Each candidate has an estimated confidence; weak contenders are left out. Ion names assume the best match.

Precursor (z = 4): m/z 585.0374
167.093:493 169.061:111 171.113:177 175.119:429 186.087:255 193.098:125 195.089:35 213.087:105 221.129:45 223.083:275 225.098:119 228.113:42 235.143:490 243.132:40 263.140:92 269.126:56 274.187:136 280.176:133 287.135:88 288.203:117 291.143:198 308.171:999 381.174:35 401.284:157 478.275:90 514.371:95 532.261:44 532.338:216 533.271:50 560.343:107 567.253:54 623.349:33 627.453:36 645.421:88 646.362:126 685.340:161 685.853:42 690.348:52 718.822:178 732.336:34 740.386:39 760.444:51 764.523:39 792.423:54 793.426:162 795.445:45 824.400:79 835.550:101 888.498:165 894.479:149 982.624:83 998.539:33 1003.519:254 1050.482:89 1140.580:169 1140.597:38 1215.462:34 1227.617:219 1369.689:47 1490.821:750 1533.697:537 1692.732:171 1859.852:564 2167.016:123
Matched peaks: 171.113 [b2], 175.119 [y1], 288.203 [y2], 401.284 [y3], 478.275 [b4], 532.338 [y4], 645.421 [y5], 685.340 [y12^2+], 690.348 [b6], 760.444 [y6], 824.400 [y14^2+], 888.498 [y7], 1003.519 [y8], 1140.580 [y9], 1227.617 [y10], 1369.689 [y12], 1692.732 [b15], 1859.852 [y16], 2167.016 [y18]
First choice: AVIH[Carbamidomethyl]PDYDAASHDQDIMLLR [0.55]; or [Carbamidomethyl]-AVIHPDYDAASHDQDIMLLR [0.15]
The peaks do not settle the modification site.
Precursor neutral mass: 2336.120 Da

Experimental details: Sample organism: Homo sapiens. Experimental condition: material: cerebrospinal fluid. Proteolysis was carried out with trypsin. The instrument in this experiment was Q Exactive. Fragment peaks have been charge-reduced to 1+ wherever their charge could be determined.